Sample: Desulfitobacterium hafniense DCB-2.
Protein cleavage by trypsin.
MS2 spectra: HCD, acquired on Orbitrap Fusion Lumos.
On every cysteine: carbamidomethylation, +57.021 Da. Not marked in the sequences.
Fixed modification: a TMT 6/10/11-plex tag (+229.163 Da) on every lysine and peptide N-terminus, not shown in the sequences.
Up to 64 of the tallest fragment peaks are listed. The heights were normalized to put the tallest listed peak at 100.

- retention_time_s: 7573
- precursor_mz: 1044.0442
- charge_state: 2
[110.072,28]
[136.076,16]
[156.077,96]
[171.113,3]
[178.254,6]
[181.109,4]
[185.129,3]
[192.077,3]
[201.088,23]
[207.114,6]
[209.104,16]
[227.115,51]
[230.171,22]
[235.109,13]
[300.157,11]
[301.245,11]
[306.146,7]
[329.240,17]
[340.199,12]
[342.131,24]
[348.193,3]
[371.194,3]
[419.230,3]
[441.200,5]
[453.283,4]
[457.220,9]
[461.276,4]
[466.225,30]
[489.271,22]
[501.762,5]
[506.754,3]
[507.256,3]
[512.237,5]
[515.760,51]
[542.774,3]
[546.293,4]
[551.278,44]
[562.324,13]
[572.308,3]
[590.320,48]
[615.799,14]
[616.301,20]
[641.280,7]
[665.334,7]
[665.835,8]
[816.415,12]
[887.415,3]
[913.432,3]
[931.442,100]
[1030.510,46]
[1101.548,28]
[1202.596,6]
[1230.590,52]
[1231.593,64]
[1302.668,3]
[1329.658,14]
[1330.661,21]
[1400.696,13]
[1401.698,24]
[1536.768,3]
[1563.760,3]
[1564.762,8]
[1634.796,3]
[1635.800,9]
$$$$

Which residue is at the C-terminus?
Histidine, H.

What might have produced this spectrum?
  VCTPEDVAEVAYALIAH (99%)

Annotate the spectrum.
y_1 156.077; y_2 227.115; y_3 340.199; y_4 453.283; b_1 329.240; b_2 489.271; b_3 590.320; b_5 816.415; b_6 931.442; b_7 1030.510; b_8 1101.548; b_9 1230.590; b_10 1329.658; b_11 1400.696; b_12 1563.760; b_13 1634.796; y_2-H2O 209.104; b_3-H2O 572.308; b_6-H2O 913.432; a_1 301.245; a_2 461.276; a_3 562.324; a_9 1202.596; internal-VA 171.113; internal-AL 185.129; internal-AE 201.088; internal-AY-CO 207.114; internal-AY 235.109; internal-VAE 300.157; internal-AYA 306.146; internal-PED 342.131; internal-YAL 348.193; internal-AEVA 371.194; internal-AYAL 419.230; internal-PEDV 441.200; internal-PEDVA 512.237; internal-PEDVAE 641.280; imm H 110.072; imm Y 136.076; intact tag 230.171; b_9 M+1 1231.593; b_10 M+1 1330.661